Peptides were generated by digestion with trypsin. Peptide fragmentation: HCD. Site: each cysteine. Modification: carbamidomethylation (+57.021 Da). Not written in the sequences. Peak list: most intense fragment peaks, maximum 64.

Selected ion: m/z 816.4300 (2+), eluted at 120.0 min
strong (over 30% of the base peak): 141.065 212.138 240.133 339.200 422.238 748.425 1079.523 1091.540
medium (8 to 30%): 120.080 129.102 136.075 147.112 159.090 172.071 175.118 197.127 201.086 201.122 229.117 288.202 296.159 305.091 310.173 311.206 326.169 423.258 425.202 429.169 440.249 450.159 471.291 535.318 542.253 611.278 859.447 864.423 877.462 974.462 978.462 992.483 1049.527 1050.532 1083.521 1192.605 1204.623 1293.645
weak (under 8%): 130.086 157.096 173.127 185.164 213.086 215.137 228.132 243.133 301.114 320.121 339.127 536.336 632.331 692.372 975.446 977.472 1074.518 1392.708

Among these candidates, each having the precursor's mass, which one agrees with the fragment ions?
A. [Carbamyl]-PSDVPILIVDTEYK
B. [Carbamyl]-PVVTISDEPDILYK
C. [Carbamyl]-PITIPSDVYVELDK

Final answer: B, [Carbamyl]-PVVTISDEPDILYK.

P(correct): 99%
Peak assignments:
mz,ion
147.112,y1 +K
310.173,y2 +Y
423.258,y3 +L
536.336,y4 +I
748.425,y6 +PD
877.462,y7 +E
992.483,y8 +D
1079.523,y9 +S
1192.605,y10 +I
1293.645,y11 +T
1392.708,y12 +V
141.065,b1 +[Carbamyl]-P
240.133,b2 +V
339.200,b3 +V
440.249,b4 +T
129.102,y1-H2O
130.086,y1-NH3
859.447,y7-H2O
974.462,y8-H2O
975.446,y8-NH3
422.238,b4-H2O
535.318,b5-H2O
212.138,a2
311.206,a3
173.127,internal VT-CO
197.127,internal TI-H2O
201.122,internal VT
213.086,internal PD
215.137,internal TI
229.117,internal DI
326.169,internal PDI
136.075,imm. Y